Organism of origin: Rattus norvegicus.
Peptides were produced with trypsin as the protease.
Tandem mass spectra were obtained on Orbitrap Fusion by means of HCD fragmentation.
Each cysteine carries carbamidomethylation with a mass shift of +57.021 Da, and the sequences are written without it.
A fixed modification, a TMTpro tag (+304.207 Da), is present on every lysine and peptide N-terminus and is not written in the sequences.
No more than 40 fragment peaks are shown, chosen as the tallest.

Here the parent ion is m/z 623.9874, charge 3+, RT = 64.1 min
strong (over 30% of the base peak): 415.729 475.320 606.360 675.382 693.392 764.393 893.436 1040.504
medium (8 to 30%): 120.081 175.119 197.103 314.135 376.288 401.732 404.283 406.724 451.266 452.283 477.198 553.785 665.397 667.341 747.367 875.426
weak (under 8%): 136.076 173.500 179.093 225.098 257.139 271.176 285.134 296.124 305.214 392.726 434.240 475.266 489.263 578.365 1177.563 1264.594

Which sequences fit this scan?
{"VAMSHFEPSEYIR": "99%"}

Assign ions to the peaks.
y6	764.393
b4	693.392
b3	606.360
b2	475.320
y8	1040.504
b5++	415.729
y7	893.436
b4-H2O	675.382
b1	404.283
y1	175.119
b5-H2O++	406.724
immonium F	120.081
y3	451.266
int. PSEY	477.198
b7++	553.785
int. EPS	314.135
int. SH-CO	197.103
a1	376.288
a4	665.397
y7-H2O	875.426
y5	667.341
y6-NH3	747.367
int. SH	225.098
int. EPS-H2O	296.124
intact tag	305.214
int. HF-CO	257.139
int. HF	285.134
a3	578.365
y10	1264.594
y2-NH3	271.176
y9	1177.563
b6++	489.263
y3-NH3	434.240
immonium Y	136.076

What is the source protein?
Aconitate hydratase, mitochondrial (Aco2, Q9ER34), residues 32 to 44.

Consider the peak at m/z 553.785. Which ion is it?
Identity of m/z 553.785: b7++ - the first 7 residues (VAMSHFE), charge 2+.

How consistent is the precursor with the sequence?
Computed m/z 623.9878, giving -0.6 ppm error.

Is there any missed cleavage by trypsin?
There are none.